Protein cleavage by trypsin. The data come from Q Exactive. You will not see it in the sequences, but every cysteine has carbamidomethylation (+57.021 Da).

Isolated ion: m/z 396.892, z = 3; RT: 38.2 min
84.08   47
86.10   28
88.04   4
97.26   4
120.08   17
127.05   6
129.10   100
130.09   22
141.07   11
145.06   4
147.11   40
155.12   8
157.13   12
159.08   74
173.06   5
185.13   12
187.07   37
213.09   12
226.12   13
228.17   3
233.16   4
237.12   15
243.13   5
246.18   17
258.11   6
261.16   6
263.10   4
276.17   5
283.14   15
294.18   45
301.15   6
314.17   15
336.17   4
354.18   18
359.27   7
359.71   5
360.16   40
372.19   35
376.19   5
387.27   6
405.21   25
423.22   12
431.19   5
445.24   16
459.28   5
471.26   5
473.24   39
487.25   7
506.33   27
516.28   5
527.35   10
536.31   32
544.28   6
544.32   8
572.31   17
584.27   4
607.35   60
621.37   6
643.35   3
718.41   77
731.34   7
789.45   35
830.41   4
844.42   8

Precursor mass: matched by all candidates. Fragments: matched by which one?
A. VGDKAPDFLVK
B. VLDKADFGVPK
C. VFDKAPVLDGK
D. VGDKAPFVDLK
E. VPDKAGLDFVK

The answer is VGDKAPDFLVK, option A. Matches among the b and y ions: 11 for A, 1 for B, 1 for C, 7 for D and 3 for E.

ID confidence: very high, 99%
Matched peaks:
* 129.10 = a2
* 718.41 = y6
* 84.08 = imm K-NH3
* 360.16 = internal-PDF
* 147.11 = y1
* 473.24 = internal-PDFL
* 372.19 = internal-GDKA
* 789.45 = y7
* 86.10 = imm L/I
* 506.33 = y4
* 130.09 = y1-NH3
* 246.18 = y2
* 120.08 = imm F
* 572.31 = internal-PDFLV
* 359.27 = y3
* 621.37 = y5
* 301.15 = internal-GDK
* 471.26 = b5
* 431.19 = internal-APDF
* 359.71 = y6++
* 376.19 = internal-DFL
* 459.28 = y8++
* 830.41 = b8
* 88.04 = imm D
* 228.17 = y2-H2O